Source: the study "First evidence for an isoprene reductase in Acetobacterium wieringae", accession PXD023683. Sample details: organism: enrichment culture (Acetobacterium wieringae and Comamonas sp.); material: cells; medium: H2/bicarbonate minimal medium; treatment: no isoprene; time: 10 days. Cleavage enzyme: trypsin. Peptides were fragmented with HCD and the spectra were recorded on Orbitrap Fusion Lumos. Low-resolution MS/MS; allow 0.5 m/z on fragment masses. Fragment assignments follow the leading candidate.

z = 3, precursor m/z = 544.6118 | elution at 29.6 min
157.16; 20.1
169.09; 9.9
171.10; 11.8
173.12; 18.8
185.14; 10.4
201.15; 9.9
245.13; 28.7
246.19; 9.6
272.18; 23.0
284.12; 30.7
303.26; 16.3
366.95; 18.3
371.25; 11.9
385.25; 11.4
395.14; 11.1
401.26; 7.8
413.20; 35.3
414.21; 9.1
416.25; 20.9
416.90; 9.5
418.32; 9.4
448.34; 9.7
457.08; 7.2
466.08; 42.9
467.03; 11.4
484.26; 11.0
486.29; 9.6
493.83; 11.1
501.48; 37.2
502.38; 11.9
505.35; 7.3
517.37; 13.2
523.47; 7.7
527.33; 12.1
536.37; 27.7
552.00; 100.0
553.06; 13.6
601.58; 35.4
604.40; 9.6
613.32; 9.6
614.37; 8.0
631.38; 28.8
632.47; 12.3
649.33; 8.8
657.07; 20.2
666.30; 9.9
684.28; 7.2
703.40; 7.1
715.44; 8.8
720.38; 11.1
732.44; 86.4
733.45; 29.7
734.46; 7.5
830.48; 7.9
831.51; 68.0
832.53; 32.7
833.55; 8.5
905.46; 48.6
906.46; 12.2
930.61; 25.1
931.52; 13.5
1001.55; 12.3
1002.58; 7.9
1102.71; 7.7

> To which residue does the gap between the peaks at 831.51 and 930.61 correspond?
Observed difference: 99.10. Matching residue: valine (V). Residue mass: 99.07.

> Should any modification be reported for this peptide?
No reportable modification.

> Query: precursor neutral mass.
The expression (m/z − 1.00728) × 3 evaluates to 1630.814 Da.

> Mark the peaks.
{"169.09": "b2-H2O", "284.12": "b3-H2O", "303.26": "y2", "366.95": "y6(2+)", "413.20": "b4-H2O", "414.21": "b4-H2O iso1", "416.25": "y7(2+)", "418.32": "y3", "466.08": "y8(2+)", "501.48": "y9(2+) or b10(2+)", "517.37": "y4", "552.00": "y10(2+)", "601.58": "y11(2+)", "613.32": "b6-H2O or y5-H2O", "631.38": "y5", "632.47": "y5 iso1", "684.28": "b7-H2O", "715.44": "y6-NH3", "732.44": "y6", "733.45": "y6 iso1", "831.51": "y7", "832.53": "y7 iso1", "930.61": "y8", "931.52": "y8 iso1", "1001.55": "b10 or y9", "1102.71": "y10"}

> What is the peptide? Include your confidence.
EGDEVTAVVTNVDRK
Match confidence: 99%